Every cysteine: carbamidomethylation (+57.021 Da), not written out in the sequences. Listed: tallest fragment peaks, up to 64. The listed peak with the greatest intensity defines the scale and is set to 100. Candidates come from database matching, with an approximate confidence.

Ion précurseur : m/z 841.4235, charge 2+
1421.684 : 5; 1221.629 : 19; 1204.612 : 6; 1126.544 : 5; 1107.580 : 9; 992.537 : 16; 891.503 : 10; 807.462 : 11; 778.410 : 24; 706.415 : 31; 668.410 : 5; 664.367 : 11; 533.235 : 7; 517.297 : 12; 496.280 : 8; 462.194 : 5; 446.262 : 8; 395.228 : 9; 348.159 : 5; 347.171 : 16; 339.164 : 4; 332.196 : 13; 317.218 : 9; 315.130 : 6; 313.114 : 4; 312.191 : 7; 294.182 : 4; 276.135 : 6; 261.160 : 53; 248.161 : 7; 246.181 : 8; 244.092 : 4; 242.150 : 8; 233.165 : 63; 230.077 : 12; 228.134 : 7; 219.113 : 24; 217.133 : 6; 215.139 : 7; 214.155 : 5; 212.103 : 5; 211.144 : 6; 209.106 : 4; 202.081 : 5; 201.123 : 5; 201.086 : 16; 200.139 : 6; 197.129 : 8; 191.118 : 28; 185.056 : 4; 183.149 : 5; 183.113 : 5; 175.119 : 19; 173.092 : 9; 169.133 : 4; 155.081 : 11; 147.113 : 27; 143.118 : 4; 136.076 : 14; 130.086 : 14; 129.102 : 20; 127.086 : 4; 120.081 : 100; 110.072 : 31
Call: LFAENDTINFAEAVK
How sure: very strong
Mods: none; Elemental formula: C76H116N18O25; Observed mass: 1680.832 Da
Fragment ions:
147.11: y1
246.18: y2
317.22: y3
446.26: y4
517.30: y5
664.37: y6
778.41: y7
891.50: y8
992.54: y9
1107.58: y10
1421.68: y13
261.16: b2
332.20: b3
129.10: y1-H2O
130.09: y1-NH3
233.17: a2
173.09: int AE-CO
191.12: int FA-CO
197.13: int TI-H2O
200.14: int IN-CO
201.09: int AE
202.08: int ND-CO
215.14: int TI
219.11: int FA
228.13: int IN
230.08: int ND
244.09: int EN
315.13: int AEN
120.08: immonium F

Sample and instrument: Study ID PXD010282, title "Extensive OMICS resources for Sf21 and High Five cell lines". The study covers Spodoptera frugiperda and Trichoplusia ni. Experimental condition: strain: Sf21; material: cells; extract: tryptic peptides, high pH reversed-phase prefractionated; method: MaxQuant Andromeda peak list, HCD FTMS. The proteins had been digested by trypsin. The software merged each recognised isotope cluster into one peak at charge 1.